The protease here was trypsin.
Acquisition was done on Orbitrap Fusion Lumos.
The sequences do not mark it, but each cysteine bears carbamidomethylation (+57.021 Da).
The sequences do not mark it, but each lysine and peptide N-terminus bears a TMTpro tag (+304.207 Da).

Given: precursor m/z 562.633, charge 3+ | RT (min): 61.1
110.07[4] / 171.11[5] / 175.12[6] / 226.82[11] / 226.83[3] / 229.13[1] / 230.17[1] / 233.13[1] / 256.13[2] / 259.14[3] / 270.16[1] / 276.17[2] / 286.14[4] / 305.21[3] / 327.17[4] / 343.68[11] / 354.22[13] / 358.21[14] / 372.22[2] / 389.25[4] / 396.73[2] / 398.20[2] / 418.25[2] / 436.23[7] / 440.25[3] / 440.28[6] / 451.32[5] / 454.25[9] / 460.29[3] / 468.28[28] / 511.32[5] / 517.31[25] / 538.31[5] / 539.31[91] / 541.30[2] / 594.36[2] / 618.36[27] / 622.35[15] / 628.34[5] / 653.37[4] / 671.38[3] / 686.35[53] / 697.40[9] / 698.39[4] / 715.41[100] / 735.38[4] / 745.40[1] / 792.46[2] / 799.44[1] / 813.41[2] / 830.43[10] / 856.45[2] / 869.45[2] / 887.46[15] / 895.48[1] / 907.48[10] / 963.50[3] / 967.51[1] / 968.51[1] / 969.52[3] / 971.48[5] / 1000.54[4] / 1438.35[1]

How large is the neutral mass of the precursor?
Computed: 1684.877 Da. Method: (m/z − 1.00728) × 3.

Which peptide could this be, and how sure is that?
YAM(+15.99)IGDPTGALTR
Posterior probability: 0.99

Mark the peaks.
171.11 [int. IG]; 175.12 [y1]; 256.13 [int. PTG]; 259.14 [y2-NH3]; 276.17 [y2]; 286.14 [int. IGD]; 305.21 [tag ion]; 327.17 [int. PTGA]; 358.21 [y7++]; 372.22 [y3-NH3]; 389.25 [y3]; 440.25 [int. PTGAL]; 440.28 [a1]; 460.29 [y4]; 468.28 [b1]; 511.32 [a2]; 517.31 [y5]; 539.31 [b2]; 541.30 [precursor-CH4SO+++]; 618.36 [y6]; 622.35 [b3-CH4SO]; 686.35 [b3]; 697.40 [y7-H2O]; 698.39 [y7-NH3]; 715.41 [y7]; 792.46 [b5-CH4SO]; 799.44 [b4]; 813.41 [y8-NH3]; 830.43 [y8]; 856.45 [b5]; 869.45 [y9-H2O]; 887.46 [y9]; 907.48 [b6-CH4SO]; 971.48 [b6]; 1000.54 [y10]

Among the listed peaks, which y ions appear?
y1, y2, y3, y4, y5, y6, y7, y8, y9 and y10.

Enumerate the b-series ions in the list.
b1, b2, b3, b4, b5 and b6.

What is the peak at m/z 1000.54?
That's y10 at m/z 1000.54, in other words the last 10 residues (IGDPTGALTR), charge 1+.